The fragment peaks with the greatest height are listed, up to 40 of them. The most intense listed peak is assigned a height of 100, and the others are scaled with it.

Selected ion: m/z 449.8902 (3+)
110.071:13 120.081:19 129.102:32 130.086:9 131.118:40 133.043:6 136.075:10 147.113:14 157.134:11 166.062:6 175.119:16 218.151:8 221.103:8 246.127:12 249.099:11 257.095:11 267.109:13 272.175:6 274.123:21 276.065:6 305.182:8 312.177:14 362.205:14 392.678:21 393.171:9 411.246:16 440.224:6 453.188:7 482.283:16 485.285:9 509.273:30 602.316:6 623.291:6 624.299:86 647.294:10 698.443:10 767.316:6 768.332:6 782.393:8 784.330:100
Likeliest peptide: EHWLGNEAVHR
Match confidence: 0.99
Mods: none
Elemental formula: C59H86N20O17
Mass error: +0.6 ppm
Backbone bonds with an ion: 8 of 10
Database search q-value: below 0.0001
Source protein: Angiopoietin-4 (Angpt4, Q9WVH6)
Location: 365-375
Neutral mass: 1346.649 Da
Order not fixed by the main ion series: E1-H2, N6-E7
Peak annotations: y1 = 175.119, y4 = 482.283, y3 = 411.246, y2 = 312.177, b2 = 267.109, imm. H = 110.071, b2-18 = 249.099, y7 = 782.393, b3 = 453.188, b5 = 623.291
Likely co-fragmented peptide: LC[Carbamidomethyl]DFGSAK [z=2] - y1 = 147.113, y2 = 218.151, b2 = 274.123, y3 = 305.182, y4 = 362.205, y5 = 509.273, y6 = 624.299, y7 = 784.330

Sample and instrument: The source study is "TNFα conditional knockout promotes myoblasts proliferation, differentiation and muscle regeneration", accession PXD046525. Material from Mus musculus was analysed. Sample details: material: primary myoblasts; genotype: floxed control (Tnf flox); time: 2 days differentiation; extract: cytoplasmic protein fraction. The digestion used trypsin. Spectra were acquired by HCD fragmentation; the instrument was Orbitrap Exploris 480.